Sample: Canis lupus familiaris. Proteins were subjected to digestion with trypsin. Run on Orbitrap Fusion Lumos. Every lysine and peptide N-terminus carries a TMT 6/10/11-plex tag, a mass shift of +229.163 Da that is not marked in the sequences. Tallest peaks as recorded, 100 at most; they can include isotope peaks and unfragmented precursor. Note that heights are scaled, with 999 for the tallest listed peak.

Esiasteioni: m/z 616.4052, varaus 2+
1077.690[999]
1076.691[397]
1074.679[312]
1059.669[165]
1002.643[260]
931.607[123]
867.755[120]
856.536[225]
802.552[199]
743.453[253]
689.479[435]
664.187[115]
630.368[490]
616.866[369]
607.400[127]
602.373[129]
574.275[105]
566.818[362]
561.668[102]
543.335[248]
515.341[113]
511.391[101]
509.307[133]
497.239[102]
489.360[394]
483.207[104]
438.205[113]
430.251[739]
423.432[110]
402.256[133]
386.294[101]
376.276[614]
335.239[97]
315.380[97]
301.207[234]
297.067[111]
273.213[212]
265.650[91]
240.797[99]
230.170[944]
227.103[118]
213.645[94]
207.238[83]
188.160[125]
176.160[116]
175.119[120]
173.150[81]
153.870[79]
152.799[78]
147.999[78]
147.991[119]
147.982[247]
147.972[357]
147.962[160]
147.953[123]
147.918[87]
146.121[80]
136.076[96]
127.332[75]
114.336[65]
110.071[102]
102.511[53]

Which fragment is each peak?
376.276 y1
489.360 y2
689.479 y4
931.607 y6
301.207 b1
430.251 b2
543.335 b3
630.368 b4
743.453 b5
856.536 b6
273.213 a1
402.256 a2
515.341 a3
602.373 a4
607.400 prec-H2O^2
230.170 tag ion

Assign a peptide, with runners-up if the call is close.
1. AELSILK [90%]
2. AEISLLK [5%]